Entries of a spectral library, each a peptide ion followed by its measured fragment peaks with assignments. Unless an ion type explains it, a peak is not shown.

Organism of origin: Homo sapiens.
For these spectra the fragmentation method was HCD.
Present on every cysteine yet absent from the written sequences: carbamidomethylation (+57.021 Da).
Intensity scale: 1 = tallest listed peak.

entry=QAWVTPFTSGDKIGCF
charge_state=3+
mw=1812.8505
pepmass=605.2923
| 质荷比 | 相对强度 | 归属 |
| ---: | ---: | ---: |
| 101.071 | 0.14 | a1 |
| 120.081 | 1.00 | immonium F |
| 133.043 | 0.09 | immonium C(cam) |
| 159.091 | 0.43 | immonium W |
| 166.085 | 0.34 | y1 |
| 172.107 | 0.10 | a2 |
| 182.092 | 0.13 | b2-H2O |
| 183.076 | 0.12 | b2-NH3 |
| 200.102 | 0.19 | b2 |
| 299.207 | 0.38 | KIG internal |
| 326.116 | 0.12 | y2 |
| 328.163 | 0.12 | TPF-H2O internal |
| 331.141 | 0.09 | IGC internal |
| 346.174 | 0.12 | TPF internal |
| 369.153 | 0.18 | b3-NH3 |
| 386.180 | 0.14 | b3 |
| 414.231 | 0.11 | GDKI internal |
| 485.248 | 0.09 | b4 |
| 568.288 | 0.26 | b5-H2O |
| 586.299 | 0.15 | b5 |
| 624.314 | 0.13 | y5 |
| 739.337 | 0.09 | y6 |
| 796.362 | 0.27 | y7 |
| 883.393 | 0.31 | y8 |
| 984.444 | 0.18 | y9 |
Reliability: 99%

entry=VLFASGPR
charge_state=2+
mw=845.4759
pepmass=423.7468
| 质荷比 | 相对强度 | 归属 |
| ---: | ---: | ---: |
| 120.081 | 0.15 | immonium F |
| 155.083 | 0.02 | GP internal |
| 158.093 | 0.03 | y1-NH3 |
| 175.120 | 0.16 | y1 |
| 185.166 | 0.41 | a2 |
| 191.118 | 0.04 | FA-CO internal |
| 213.160 | 0.15 | b2 |
| 219.113 | 0.03 | FA internal |
| 233.165 | 0.04 | LF-CO internal |
| 255.146 | 0.06 | y2-NH3 |
| 261.160 | 0.02 | LF internal |
| 272.171 | 0.02 | y2 |
| 312.169 | 0.10 | y3-NH3 |
| 329.194 | 0.47 | y3 |
| 360.230 | 0.02 | b3 |
| 398.215 | 0.01 | y4-H2O |
| 399.201 | 0.04 | y4-NH3 |
| 416.227 | 0.20 | y4 |
| 469.254 | 0.01 | y5-H2O |
| 487.264 | 0.30 | y5 |
| 616.318 | 0.03 | y6-H2O |
| 617.307 | 0.04 | y6-NH3 |
| 634.333 | 1.00 | y6 |
| 747.417 | 0.13 | y7 |
Reliability: 99%

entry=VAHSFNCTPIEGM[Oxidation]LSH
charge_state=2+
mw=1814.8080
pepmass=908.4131
| 质荷比 | 相对强度 | 归属 |
| ---: | ---: | ---: |
| 110.072 | 1.00 | immonium H |
| 156.076 | 0.97 | y1 |
| 173.128 | 0.05 | LS-CO internal |
| 201.123 | 0.07 | LS internal |
| 209.103 | 0.05 | AH internal |
| 225.098 | 0.48 | y2-H2O |
| 243.109 | 0.46 | y2 |
| 290.160 | 0.13 | b3-H2O |
| 308.171 | 0.71 | b3 |
| 356.194 | 0.12 | y3 |
| 377.189 | 0.06 | b4-H2O |
| 395.203 | 0.21 | b4 |
| 496.253 | 0.17 | y5-CH4SO |
| 524.259 | 0.14 | b5-H2O |
| 542.268 | 0.10 | b5 |
| 560.247 | 0.16 | y5 |
| 625.289 | 0.06 | y6-CH4SO |
| 638.300 | 0.05 | b6-H2O |
| 656.311 | 0.07 | b6 |
| 689.288 | 0.15 | y6 |
| 791.353 | 0.22 | y14-CH4SO^2 |
| 816.342 | 0.06 | b7 |
| 823.357 | 0.18 | y14^2 |
| 826.873 | 0.07 | y15-CH4SO^2 |
| 835.429 | 0.24 | y8-CH4SO |
| 858.874 | 0.05 | y15^2 |
| 876.416 | 0.34 | prec-CH4SO^2 |
| 899.421 | 0.53 | y8 |
| 899.909 | 0.06 | prec-NH3^2 |
| 917.390 | 0.14 | b8 |
| 996.445 | 0.07 | b9-H2O |
| 1000.468 | 0.13 | y9 |
| 1127.537 | 0.06 | b10 |
| 1256.573 | 0.07 | b11 |
| 1274.564 | 0.06 | y11 |
| 1357.621 | 0.05 | y12-CH4SO |
| 1358.617 | 0.06 | y12-CH4SO+i |
| 1444.645 | 0.05 | y13-CH4SO |
Reliability: 99%

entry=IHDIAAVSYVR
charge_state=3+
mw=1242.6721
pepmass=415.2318
| 质荷比 | 相对强度 | 归属 |
| ---: | ---: | ---: |
| 110.072 | 0.07 | immonium H |
| 115.087 | 0.01 | AA-CO internal |
| 136.076 | 0.06 | immonium Y |
| 143.081 | 0.02 | AA internal |
| 158.093 | 0.02 | y1-NH3 |
| 175.119 | 0.16 | y1 |
| 187.108 | 0.02 | VS internal |
| 223.108 | 0.13 | SY-CO internal |
| 251.104 | 0.08 | SY internal |
| 251.150 | 0.10 | b2 |
| 253.093 | 0.09 | HD internal |
| 256.165 | 0.01 | IAA internal |
| 257.161 | 0.07 | y2-NH3 |
| 262.646 | 0.02 | y4^2 |
| 274.188 | 0.16 | y2 |
| 300.156 | 0.02 | DIA internal |
| 348.167 | 0.04 | b3-H2O |
| 350.171 | 0.02 | VSY internal |
| 366.177 | 0.22 | b3 |
| 371.192 | 0.03 | DIAA internal |
| 420.225 | 0.02 | y3-NH3 |
| 451.267 | 0.03 | a4 |
| 479.263 | 0.08 | b4 |
| 506.268 | 0.03 | y4-H2O |
| 507.259 | 0.03 | y4-NH3 |
| 522.305 | 0.03 | a5 |
| 524.284 | 1.00 | y4 |
| 550.299 | 0.18 | b5 |
| 593.343 | 0.09 | a6 |
| 603.330 | 0.01 | b6-H2O |
| 605.344 | 0.02 | y5-H2O |
| 621.336 | 0.36 | b6 |
| 623.350 | 0.17 | y5 |
| 676.380 | 0.01 | y6-H2O |
| 694.388 | 0.06 | y6 |
| 720.402 | 0.03 | b7 |
Reliability: 99%